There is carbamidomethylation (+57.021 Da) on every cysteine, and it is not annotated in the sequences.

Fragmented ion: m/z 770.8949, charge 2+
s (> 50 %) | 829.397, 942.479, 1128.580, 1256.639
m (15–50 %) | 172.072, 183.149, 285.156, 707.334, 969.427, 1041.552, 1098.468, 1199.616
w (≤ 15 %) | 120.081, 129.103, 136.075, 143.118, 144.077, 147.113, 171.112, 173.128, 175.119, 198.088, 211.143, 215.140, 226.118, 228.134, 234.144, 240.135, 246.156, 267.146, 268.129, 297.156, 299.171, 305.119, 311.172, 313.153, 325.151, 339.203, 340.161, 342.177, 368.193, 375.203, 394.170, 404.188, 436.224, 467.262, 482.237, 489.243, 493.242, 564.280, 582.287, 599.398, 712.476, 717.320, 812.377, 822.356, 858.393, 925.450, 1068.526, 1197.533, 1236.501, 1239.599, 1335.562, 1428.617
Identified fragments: y7 829.397, y8 942.479, y12 1256.639, y10 1128.580, b2 172.072, y9 1041.552, b3 285.156, y11 1199.616, internal GL 171.112, y2 246.156, y1 175.119, b3-NH3 268.129, internal GL-CO 143.118, internal GLG 228.134, y7-NH3 812.377, b4 342.177, internal GLGA 299.171, b3-H2O 267.146, a2 144.077, y8-NH3 925.450, b6-H2O 482.237, b4-NH3 325.151, b7-NH3 582.287, y4 489.243, y3 375.203
Rank 1: NGLGASVLGPWNEAR (secure)
Modifications: none | Elemental formula: C67H105N21O21 | Theoretical neutral mass: 1539.7794 Da | Mass error: -2.7 ppm | Share of listed intensity explained: 67% | From protein: Cupin type-1 domain-containing protein (BJF96_g6168, A0A2J8DTG0) | Residues: 73-87 | Organism: Verticillium dahliae | Observed mass: 1539.775 Da | Residues whose order the peaks leave open: N1-G2, G9-W11

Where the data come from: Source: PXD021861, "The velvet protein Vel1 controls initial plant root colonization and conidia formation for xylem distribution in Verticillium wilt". The sample comes from Verticillium dahliae JR2. Sample details: strain: JR2; material: mycelium; medium: potato dextrose medium; time: 72 h growth; extract: GFP-Trap affinity pull-down. Digestion was done with trypsin. Which instrument? Q Exactive HF. Fragment m/z values are singly charged equivalents where a charge could be assigned, and as recorded otherwise.